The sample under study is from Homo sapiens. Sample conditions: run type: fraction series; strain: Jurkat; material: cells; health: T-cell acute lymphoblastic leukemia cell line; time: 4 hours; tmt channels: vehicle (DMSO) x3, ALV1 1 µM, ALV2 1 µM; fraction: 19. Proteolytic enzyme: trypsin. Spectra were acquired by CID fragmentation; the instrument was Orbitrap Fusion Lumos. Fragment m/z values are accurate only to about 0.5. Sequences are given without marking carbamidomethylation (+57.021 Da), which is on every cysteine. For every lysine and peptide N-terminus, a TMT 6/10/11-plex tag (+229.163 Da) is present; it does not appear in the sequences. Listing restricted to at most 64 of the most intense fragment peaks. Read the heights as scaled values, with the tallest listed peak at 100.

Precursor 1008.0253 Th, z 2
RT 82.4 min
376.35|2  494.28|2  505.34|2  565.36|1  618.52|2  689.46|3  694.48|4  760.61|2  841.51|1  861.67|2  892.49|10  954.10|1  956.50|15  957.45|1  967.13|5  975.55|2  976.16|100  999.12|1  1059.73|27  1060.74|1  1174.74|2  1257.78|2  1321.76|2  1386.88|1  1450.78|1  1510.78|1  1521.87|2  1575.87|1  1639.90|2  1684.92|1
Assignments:
m/z 376.35: y1
m/z 618.52: y3
m/z 689.46: y4
m/z 760.61: y5
m/z 861.67: y6
m/z 1059.73: y8
m/z 1174.74: y9
m/z 565.36: b3
m/z 694.48: b4
m/z 841.51: b5
m/z 956.50: b6
m/z 1510.78: b12
m/z 1639.90: b13
m/z 957.45: b6 M+1
m/z 1060.74: y8 M+1
Best candidate: TYAEM[Oxidation]DPTTAALEK
Conf.: 0.99
Modifications: oxidation on M5
Monoisotopic mass: 2014.0335 Da
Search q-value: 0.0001
Taxon: Homo sapiens
Observed mass: 2014.036 Da
Residues the ladder does not order: T1-A3, P7-T8